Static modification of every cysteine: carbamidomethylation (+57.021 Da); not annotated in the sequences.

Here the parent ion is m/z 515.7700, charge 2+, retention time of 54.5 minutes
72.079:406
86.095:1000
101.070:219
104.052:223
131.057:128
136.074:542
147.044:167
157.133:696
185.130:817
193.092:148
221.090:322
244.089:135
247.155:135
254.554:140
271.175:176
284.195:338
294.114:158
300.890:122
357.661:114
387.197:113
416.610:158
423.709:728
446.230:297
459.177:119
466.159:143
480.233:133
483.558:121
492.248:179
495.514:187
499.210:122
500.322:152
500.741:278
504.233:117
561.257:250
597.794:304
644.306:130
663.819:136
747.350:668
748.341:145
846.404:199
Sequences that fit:
#1 ALVWDGVDR, 0.95
Modifications: none
Formula: C46H71N13O14
Mass error: +1.1 ppm
Explained intensity: 51%
Cleavages seen: 4 of 8
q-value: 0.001
Protein match: tRNA-splicing endonuclease (endA, I3R8Q0)
Protein's organism: Haloferax mediterranei
Precursor neutral mass: 1029.525 Da
Ions assigned:
86.095 → imm(L/I)
185.130 → b2
423.709 → y7²⁺
157.133 → a2
747.350 → y6
72.079 → imm(V)
284.195 → b3
446.230 → y4
561.257 → y5
846.404 → y7

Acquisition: The specimen is from Haloferax mediterranei ATCC 33500. Recorded for this sample: strain: R-4 (ATCC 33500); material: membrane fraction (detergent micelles); genotype: wild type; treatment: anaerobic with 50 mM nitrate (denitrifying); time: 6 days anaerobic incubation; medium: 20% salt water with 0.5% yeast extract; extract: Triton X-100 solubilised membrane proteins; method: reversed-phase peptide LC, positive ESI QTOF, Auto MS/MS. Proteins were proteolysed with trypsin. For these spectra the fragmentation method was CID.